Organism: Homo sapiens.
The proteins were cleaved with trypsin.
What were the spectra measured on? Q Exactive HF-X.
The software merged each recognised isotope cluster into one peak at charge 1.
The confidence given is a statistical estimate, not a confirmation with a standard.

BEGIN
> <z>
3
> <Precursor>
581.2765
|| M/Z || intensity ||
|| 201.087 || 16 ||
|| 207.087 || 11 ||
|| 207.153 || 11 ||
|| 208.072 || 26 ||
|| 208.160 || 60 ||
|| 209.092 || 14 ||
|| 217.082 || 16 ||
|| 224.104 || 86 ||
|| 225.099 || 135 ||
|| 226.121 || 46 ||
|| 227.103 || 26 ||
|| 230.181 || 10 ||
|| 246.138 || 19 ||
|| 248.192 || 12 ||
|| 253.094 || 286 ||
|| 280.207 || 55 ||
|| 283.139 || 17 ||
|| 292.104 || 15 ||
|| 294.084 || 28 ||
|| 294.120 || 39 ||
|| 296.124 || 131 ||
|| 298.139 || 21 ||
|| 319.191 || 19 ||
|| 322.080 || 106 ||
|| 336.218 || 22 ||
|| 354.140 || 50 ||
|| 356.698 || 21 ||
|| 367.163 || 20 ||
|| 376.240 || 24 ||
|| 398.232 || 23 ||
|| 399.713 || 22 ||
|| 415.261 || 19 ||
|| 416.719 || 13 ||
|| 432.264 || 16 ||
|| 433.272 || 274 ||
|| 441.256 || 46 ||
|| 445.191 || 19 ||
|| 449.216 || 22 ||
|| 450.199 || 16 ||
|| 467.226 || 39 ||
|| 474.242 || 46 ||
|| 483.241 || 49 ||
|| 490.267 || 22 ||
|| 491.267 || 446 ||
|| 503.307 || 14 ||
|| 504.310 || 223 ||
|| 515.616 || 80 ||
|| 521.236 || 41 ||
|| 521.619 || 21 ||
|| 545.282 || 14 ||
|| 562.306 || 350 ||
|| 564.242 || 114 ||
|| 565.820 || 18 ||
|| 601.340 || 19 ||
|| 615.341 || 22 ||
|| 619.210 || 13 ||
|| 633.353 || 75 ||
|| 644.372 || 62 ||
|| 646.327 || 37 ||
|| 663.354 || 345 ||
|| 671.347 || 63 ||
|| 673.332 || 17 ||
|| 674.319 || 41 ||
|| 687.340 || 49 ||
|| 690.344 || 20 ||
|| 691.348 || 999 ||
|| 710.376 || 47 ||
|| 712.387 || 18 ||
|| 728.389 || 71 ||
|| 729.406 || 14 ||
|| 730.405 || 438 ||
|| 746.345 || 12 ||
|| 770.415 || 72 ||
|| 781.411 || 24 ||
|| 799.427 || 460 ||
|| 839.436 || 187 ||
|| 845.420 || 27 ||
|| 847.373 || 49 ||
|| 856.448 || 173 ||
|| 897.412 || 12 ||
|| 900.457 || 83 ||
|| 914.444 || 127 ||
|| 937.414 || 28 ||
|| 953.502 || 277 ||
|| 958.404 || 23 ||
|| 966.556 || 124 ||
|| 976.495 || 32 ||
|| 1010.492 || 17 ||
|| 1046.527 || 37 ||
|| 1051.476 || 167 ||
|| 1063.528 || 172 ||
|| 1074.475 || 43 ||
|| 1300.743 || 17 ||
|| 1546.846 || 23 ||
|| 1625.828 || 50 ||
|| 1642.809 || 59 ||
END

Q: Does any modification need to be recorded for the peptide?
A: Yes. On the peptide: a heavy SILAC label on R1, phosphorylation on S9 and a SILAC label on K16.

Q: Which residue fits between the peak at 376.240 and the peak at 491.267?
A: Peak-to-peak difference 115.027; matches aspartate (D), residue mass 115.027.

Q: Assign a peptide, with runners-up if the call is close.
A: R(+6)VNDAEPGS(ph)PEAPQGK(+4)
Conf.: firm, 99%

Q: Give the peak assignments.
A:
- b6, 691.348
- y8-H3PO4, 799.427
- b4, 491.267
- y7, 730.405
- b5, 562.306
- a6, 663.354
- y10-H3PO4, 953.502
- y4, 433.272
- y5, 504.310
- y9-H3PO4, 856.448
- y10, 1051.476
- b9-H3PO4, 914.444
- internal-PGS(ph), 322.080
- y6, 633.353
- y2, 208.160
- internal-PQ, 226.121
- b4-NH3, 474.242
- b6-NH3, 674.319
- b8, 845.420
- internal-EP, 227.103
- b3, 376.240
- y6-H2O, 615.341
- y3, 336.218
- internal-AEP, 298.139
- y7-H2O²⁺, 356.698
- y4-H2O, 415.261
- b4²⁺, 246.138
- y3-NH3, 319.191
- internal-PQG, 283.139
- b6-H2O, 673.332
- internal-AE, 201.087
- b5-NH3, 545.282
- internal-EP-H2O, 209.092
- internal-PGS(ph)PEA, 619.210
- y8, 897.412

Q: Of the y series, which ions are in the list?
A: y2, y3, y4, y5, y6, y7, y8 and y10.

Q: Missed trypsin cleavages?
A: Zero missed sites.

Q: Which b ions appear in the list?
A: b3, b4, b5, b6 and b8.

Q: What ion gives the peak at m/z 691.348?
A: It is b6 at m/z 691.348: the first 6 residues (RVNDAE), charge 1+.